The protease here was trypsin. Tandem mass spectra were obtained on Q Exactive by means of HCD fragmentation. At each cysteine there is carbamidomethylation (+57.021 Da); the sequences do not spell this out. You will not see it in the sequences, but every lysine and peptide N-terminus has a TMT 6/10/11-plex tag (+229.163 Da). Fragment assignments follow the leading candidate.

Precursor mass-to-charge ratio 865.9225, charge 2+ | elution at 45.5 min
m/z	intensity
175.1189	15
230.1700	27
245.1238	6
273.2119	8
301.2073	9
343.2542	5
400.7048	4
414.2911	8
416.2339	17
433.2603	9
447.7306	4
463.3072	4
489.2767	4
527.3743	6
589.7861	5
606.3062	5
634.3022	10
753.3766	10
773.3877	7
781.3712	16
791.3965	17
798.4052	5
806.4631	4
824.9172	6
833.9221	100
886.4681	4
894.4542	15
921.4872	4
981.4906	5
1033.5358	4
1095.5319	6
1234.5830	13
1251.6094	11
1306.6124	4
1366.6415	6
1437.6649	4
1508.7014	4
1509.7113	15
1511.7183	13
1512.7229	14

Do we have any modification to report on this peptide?
Yes, it has dioxidation on W3 and oxidation on M8.

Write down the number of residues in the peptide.
It has 12 residues.

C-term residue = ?
Arginine [R].

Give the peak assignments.
  175.1189 y1 +R
  489.2767 y4 +QVS
  301.2073 b1 +A
  416.2339 b2 +D
  634.3022 b3 +W[Dioxidation]
  781.3712 b4 +F
  894.4542 b5 +I
  981.4906 b6 +S
  1095.5319 b7 +N
  245.1238 y2-NH3
  773.3877 y7-CH4SO
  886.4681 y8-CH4SO
  1033.5358 y9-CH4SO
  1251.6094 y10-CH4SO
  1366.6415 y11-CH4SO
  273.2119 a1
  606.3062 a3
  753.3766 a4
  833.9221 parent-CH4SO(2+)
  230.1700 tag ion

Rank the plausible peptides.
1. ADW[Dioxidation]FISNM[Oxidation]QVSR	0.90

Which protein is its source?
Tapasin-related protein (Tapbpl, A6ILT2), residues 140 to 151.

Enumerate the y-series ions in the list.
y1 and y4.

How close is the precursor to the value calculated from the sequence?
theoretical_mz=865.9221; error=+0.5 ppm.